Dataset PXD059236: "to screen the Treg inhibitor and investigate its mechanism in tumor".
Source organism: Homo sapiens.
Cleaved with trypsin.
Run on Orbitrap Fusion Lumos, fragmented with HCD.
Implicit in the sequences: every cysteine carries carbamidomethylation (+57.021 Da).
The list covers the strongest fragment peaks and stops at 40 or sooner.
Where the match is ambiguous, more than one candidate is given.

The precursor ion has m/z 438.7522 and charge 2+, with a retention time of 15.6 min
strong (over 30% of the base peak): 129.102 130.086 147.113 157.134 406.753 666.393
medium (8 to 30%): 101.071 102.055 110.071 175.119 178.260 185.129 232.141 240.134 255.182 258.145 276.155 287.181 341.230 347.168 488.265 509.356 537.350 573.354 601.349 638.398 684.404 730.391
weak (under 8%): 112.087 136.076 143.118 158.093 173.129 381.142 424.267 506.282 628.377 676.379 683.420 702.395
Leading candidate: ALRM[Oxidation]LEK, 99%
Molecular formula: C37H69N11O11S
Calculated monoisotopic mass: 875.4899 Da
Precursor error: -0.0 ppm
Intensity explained: 72%
Bond coverage: 5 of 6
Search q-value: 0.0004
Species: Homo sapiens
Neutral mass: 875.490 Da
Matched peaks: imm. E at 102.055, imm. R-NH3 at 112.087, y1-H2O at 129.102, y1-NH3 at 130.086, y1 at 147.113, a2 at 157.134, b2 at 185.129, y2-H2O at 258.145, y2 at 276.155, b3 at 341.230, prec-CH4SO(2+) at 406.753, b4-CH4SO at 424.267, b4 at 488.265, b5-CH4SO at 537.350, a5 at 573.354, b5 at 601.349, y5-CH4SO at 628.377, b6-CH4SO at 666.393, a6 at 702.395, b6 at 730.391